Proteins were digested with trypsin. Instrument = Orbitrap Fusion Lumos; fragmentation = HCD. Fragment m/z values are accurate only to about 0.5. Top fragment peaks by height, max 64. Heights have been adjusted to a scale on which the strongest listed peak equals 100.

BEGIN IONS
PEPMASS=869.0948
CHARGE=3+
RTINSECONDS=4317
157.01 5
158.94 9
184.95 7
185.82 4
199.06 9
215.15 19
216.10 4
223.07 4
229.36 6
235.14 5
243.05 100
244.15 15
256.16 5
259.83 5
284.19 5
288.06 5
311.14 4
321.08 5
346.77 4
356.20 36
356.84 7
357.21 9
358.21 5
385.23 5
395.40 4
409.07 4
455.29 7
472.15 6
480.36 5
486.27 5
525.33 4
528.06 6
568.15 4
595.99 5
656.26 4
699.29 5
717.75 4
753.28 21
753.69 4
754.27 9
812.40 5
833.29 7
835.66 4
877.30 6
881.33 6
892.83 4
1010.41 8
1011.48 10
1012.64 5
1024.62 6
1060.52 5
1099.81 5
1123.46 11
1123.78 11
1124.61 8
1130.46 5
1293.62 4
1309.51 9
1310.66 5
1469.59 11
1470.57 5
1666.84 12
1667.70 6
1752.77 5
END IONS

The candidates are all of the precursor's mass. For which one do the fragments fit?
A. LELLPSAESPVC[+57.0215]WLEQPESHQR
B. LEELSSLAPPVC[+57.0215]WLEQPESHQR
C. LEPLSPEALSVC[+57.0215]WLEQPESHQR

(A)

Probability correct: 99%
Explained peaks: 656.26 = y5, 753.28 = y6, 881.33 = y7, 1010.41 = y8, 1123.46 = y9, 1309.51 = y10, 1469.59 = y11, 833.29 = y13^2, 1752.77 = y14, 877.30 = y14^2, 243.05 = b2, 356.20 = b3, 157.01 = y1-H2O, 1011.48 = y17-H2O^2, 215.15 = a2, 158.94 = W immonium, 1310.66 = y10 13C, 1470.57 = y11 13C